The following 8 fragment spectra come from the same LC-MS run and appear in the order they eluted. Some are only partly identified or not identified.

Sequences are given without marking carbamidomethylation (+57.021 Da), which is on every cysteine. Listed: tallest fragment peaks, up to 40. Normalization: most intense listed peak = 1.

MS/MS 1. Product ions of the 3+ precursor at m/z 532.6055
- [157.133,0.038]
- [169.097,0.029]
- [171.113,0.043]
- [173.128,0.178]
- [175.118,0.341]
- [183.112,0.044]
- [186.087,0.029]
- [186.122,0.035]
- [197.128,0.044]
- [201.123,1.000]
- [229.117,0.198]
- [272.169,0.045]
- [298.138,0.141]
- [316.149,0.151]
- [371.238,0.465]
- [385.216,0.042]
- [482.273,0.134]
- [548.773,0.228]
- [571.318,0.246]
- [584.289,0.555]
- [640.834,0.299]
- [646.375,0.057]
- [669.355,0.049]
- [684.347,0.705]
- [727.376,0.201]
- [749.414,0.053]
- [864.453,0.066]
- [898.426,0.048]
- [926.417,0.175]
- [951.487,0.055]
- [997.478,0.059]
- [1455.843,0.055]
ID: unidentified

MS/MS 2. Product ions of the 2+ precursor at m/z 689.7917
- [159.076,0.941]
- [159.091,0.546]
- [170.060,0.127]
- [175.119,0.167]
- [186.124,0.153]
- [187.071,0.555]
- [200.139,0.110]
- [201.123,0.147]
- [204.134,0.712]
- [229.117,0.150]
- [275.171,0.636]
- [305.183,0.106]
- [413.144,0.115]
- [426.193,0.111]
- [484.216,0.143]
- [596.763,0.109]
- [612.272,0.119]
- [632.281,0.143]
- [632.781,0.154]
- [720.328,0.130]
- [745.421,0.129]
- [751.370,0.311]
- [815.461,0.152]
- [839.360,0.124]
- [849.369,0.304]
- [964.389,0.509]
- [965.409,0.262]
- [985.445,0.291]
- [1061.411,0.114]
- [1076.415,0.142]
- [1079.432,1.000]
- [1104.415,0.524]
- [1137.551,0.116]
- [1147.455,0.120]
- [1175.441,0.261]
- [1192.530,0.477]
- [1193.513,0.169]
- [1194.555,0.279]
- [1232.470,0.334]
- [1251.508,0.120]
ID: DALDDEFFEAGK plus a sodium ion in place of a proton (+21.982 Da), site not determined - 90%
Fragment ions:
| m/z | ion |
|---|---|
| 159.076 | a2 |
| 186.124 | y2-H2O |
| 187.071 | b2 |
| 201.123 | internal LD-CO |
| 204.134 | y2 |
| 229.117 | internal LD |
| 275.171 | y3 |
| 426.193 | y4 |
| 596.763 | y10²⁺ |
| 632.281 | y11²⁺ |
| 632.781 | y11²⁺ 13C |
| 720.328 | y6 |
| 849.369 | y7 |
| 964.389 | y8 |
| 1061.411 | y9-H2O |
| 1076.415 | a9 |
| 1079.432 | y9 |
| 1104.415 | b9 |
| 1147.455 | a10 |
| 1175.441 | b10 |
| 1192.530 | y10 |
| 1232.470 | b11 |

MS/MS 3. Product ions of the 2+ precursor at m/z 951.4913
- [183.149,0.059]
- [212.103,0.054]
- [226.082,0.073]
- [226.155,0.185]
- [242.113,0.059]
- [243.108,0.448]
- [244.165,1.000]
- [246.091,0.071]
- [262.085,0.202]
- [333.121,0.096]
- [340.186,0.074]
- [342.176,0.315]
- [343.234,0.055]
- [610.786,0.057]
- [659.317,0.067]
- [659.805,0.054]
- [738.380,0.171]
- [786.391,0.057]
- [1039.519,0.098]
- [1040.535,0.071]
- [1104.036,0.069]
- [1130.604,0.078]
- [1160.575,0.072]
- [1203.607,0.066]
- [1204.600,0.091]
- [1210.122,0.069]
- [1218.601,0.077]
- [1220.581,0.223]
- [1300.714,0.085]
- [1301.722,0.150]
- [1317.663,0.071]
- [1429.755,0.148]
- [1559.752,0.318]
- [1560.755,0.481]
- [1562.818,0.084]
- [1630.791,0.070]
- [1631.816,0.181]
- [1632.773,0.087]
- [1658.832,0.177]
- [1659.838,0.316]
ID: NQVMEGLLQANPIEVPK, carrying a sodium ion in place of a proton (+21.982 Da) at an undetermined site - 40%; or something else - 60%
Fragment ions:
| m/z | ion |
|---|---|
| 212.103 | internal NP |
| 226.082 | b2-NH3 |
| 226.155 | y2-H2O |
| 243.108 | b2 |
| 244.165 | y2 |
| 342.176 | b3 |
| 343.234 | y3 |
| 1130.604 | y10 |
| 1300.714 | y12 |
| 1429.755 | y13 |
| 1559.752 | b14 |
| 1560.755 | b14 13C |
| 1658.832 | b15 |
| 1659.838 | b15 13C |

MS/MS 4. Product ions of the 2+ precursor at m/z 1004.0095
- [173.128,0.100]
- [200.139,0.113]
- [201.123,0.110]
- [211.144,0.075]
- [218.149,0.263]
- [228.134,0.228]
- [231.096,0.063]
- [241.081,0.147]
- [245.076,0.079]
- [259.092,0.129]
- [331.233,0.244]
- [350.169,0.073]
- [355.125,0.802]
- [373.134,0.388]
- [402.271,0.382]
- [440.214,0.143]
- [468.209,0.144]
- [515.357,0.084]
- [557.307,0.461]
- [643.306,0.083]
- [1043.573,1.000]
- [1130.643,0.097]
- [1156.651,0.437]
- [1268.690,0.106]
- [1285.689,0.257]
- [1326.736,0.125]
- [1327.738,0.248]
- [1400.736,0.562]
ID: EDQPNQLHGTLEEILAAK picked at isotope +1 - 55%; or EDQPN[Deamidated]QLHGTLEEILAAK - 20%; or EDQPNQ[Deamidated]LHGTLEEILAAK - 5%; or something else - 20%
Fragment ions (best match):
| m/z | ion |
|---|---|
| 200.139 | y2-H2O |
| 201.123 | y2-NH3 |
| 218.149 | y2 |
| 245.076 | b2 |
| 355.125 | b3-H2O |
| 373.134 | b3 |
| 402.271 | y4 |
| 515.357 | y5 |

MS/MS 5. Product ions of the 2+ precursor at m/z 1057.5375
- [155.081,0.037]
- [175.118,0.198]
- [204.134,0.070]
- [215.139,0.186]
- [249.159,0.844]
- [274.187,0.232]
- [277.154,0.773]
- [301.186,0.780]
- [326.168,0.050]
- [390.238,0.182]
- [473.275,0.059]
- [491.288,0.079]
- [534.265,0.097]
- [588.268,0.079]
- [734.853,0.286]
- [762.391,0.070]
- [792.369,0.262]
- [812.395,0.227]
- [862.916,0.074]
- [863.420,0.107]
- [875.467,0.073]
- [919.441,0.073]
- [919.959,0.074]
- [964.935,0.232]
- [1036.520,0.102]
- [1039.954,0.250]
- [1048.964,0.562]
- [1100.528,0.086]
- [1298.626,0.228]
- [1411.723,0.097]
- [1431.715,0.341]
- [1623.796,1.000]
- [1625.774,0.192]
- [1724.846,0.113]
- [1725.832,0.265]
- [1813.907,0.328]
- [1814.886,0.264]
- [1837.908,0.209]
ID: YILTPDIFDLIEQTEPGK, carrying a sodium ion in place of a proton (+21.982 Da) at an undetermined site - 40%; or something else - 60%
Fragment ions:
| m/z | ion |
|---|---|
| 155.081 | internal PG |
| 204.134 | y2 |
| 215.139 | internal LT |
| 249.159 | a2 |
| 277.154 | b2 |
| 301.186 | y3 |
| 326.168 | internal PDI |
| 390.238 | b3 |
| 473.275 | b4-H2O |
| 491.288 | b4 |
| 588.268 | internal PDIFD |
| 812.395 | y14²⁺ |
| 862.916 | y15²⁺ |
| 863.420 | y15²⁺ 13C |
| 1036.520 | y9 |
| 1298.626 | y11 |
| 1411.723 | y12 |
| 1623.796 | y14 |
| 1724.846 | y15 |
| 1813.907 | b15 |
| 1837.908 | y16 |

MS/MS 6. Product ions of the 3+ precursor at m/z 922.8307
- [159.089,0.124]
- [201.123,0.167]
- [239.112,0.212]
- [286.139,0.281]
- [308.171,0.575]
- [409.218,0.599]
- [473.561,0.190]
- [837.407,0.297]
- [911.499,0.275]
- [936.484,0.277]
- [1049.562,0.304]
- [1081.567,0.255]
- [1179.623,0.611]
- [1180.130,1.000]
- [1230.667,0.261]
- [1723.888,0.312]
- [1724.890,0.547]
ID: unassigned

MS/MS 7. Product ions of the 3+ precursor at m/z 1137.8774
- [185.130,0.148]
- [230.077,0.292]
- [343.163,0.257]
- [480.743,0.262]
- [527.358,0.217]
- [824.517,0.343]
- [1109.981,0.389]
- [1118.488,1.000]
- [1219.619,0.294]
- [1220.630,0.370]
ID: NDLNYAENFLHMM[Oxidation]FNTPCETKPISPVLAK picked at isotope +1 - 25%; or NDLNYAENFLHM[Oxidation]MFNTPCETKPISPVLAK picked at isotope +1 - 25%; or something else - 50%
Fragment ions (best match):
| m/z | ion |
|---|---|
| 230.077 | b2 |
| 343.163 | b3 |
| 527.358 | y5 |
| 824.517 | y8 |

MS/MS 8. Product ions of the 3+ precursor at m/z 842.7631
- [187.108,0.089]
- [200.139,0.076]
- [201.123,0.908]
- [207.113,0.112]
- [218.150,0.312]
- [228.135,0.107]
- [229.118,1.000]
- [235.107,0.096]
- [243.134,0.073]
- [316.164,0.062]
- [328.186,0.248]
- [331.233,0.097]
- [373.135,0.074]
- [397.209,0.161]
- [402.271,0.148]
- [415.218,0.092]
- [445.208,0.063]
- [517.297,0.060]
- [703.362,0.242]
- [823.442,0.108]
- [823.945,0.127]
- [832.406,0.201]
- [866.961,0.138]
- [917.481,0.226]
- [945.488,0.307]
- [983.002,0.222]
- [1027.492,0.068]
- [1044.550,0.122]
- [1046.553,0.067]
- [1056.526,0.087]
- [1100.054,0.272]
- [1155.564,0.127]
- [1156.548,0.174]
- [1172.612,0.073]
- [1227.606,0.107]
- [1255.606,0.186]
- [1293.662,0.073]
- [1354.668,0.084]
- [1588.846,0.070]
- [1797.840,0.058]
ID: unassigned

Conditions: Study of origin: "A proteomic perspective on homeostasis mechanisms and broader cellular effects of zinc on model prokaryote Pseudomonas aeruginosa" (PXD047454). The sample originates from Pseudomonas aeruginosa PAO1. Recorded for this sample: material: cells; medium: M9 minimal medium; time: 16 h (mid-log phase). Enzyme: trypsin. The experiment used Q Exactive as its mass spectrometer.